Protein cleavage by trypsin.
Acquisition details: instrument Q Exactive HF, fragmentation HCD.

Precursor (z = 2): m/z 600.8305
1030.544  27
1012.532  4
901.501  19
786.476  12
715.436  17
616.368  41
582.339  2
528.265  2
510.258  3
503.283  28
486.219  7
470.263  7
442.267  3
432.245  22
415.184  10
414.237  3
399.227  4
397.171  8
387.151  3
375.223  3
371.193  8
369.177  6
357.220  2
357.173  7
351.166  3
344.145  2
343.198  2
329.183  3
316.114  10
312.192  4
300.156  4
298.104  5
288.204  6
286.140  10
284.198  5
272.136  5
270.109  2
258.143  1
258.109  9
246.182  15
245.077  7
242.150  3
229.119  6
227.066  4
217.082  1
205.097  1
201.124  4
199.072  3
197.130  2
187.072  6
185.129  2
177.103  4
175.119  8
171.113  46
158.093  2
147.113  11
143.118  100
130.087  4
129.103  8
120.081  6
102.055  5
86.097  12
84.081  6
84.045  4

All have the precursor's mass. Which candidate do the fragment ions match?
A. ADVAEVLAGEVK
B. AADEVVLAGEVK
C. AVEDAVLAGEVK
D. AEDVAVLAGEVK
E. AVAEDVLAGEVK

Chosen: C (AVEDAVLAGEVK).

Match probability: 0.99
Matched peaks:
ion	m/z
y(1) +K	147.11
y(2) +V	246.18
y(3) +E	375.22
y(4) +G	432.25
y(5) +A	503.28
y(6) +L	616.37
y(7) +V	715.44
y(8) +A	786.48
y(9) +D	901.50
y(10) +E	1030.54
b(2) +AV	171.11
b(3) +E	300.16
b(4) +D	415.18
b(5) +A	486.22
y(1)-H2O	129.10
y(1)-NH3	130.09
y(4)-H2O	414.24
y(10)-H2O	1012.53
b(4)-H2O	397.17
a(2)	143.12
internal LA	185.13
internal DA	187.07
internal VE-CO	201.12
internal ED-CO	217.08
internal ED-H2O	227.07
internal VE	229.12
internal LAG	242.15
internal ED	245.08
internal AGE	258.11
internal AVL	284.20
internal DAV	286.14
internal EDA-H2O	298.10
internal EDA	316.11
internal VED	344.15
internal LAGE	371.19
internal DAVL	399.23
Imm-E-H2O	84.05
Imm-K-NH3	84.08
Imm-L/I	86.10
Imm-E	102.06